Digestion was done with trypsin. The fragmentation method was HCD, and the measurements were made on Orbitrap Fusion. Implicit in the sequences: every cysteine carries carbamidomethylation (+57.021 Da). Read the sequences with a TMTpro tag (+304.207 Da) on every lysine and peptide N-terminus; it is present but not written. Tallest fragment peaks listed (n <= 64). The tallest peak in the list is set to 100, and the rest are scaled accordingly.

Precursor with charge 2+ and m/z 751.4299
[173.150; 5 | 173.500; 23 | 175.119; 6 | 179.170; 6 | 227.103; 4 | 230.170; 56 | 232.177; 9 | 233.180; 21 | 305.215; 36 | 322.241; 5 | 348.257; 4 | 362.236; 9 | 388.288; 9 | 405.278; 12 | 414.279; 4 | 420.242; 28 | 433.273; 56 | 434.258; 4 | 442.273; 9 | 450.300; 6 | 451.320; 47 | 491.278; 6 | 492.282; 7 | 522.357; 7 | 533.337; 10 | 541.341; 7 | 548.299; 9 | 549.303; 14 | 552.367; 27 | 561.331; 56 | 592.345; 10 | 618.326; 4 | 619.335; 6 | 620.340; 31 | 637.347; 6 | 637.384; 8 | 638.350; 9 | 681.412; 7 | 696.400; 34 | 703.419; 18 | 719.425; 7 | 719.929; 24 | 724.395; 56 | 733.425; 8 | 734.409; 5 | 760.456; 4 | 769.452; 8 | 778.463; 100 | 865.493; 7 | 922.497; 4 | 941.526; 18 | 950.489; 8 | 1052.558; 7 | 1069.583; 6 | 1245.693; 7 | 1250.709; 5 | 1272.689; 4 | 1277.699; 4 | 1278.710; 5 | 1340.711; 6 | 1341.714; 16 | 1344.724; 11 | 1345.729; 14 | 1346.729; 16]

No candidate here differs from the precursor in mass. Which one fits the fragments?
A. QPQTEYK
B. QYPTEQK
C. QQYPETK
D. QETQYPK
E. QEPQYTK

C, i.e. QQYPETK.

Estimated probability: 99%
Peak assignments:
mz,ion
227.103,PE internal
305.215,whole tag
405.278,a1
433.273,b1
451.320,y1
533.337,a2
552.367,y2
561.331,b2
681.412,y3
696.400,a3
724.395,b3
760.456,y4-H2O
778.463,y4
922.497,a5
941.526,y5
950.489,b5
1052.558,y6-NH3
1069.583,y6